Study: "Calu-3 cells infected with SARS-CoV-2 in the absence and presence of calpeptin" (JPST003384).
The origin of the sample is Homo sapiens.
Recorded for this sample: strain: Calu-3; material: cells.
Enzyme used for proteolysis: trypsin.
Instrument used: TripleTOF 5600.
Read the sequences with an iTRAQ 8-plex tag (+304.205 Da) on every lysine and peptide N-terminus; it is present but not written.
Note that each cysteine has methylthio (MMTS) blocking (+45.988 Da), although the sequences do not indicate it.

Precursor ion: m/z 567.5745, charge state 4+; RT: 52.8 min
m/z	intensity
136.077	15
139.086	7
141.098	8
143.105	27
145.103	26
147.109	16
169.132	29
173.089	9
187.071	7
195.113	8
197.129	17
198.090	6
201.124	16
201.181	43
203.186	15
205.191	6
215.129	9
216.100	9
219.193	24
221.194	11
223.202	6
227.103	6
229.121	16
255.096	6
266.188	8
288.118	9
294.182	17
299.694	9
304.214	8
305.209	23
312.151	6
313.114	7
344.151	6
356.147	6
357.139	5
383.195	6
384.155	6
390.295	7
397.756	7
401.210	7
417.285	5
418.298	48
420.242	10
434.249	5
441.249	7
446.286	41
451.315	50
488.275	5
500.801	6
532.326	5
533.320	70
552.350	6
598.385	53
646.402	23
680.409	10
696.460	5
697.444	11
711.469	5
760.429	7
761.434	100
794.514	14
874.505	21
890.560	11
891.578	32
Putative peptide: LDLDLTADSQPPVFK - very strong, 99%
Modifications: only the fixed ones | Precursor mass error: +0.8 ppm | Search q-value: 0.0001 | From protein: Transcription intermediary factor 1-beta (TRIM28, Q13263) | Protein positions: 493-507 | Residues whose order the peaks leave open: T6-Q10
Peak identities: 169.132 int(PV-CO) | 187.071 int(AD) | 195.113 int(PP) | 197.129 int(PV) | 288.118 int(TAD) | 294.182 int(PPV) | 299.694 y2++ | 305.209 tag ion | 390.295 a1 | 397.756 y4++ | 418.298 b1 | 441.249 int(PPVF) | 446.286 y5++ | 451.315 y1 | 533.320 b2 | 598.385 y2 | 646.402 b3 | 697.444 y3 | 761.434 b4 | 794.514 y4 | 874.505 b5 | 891.578 y5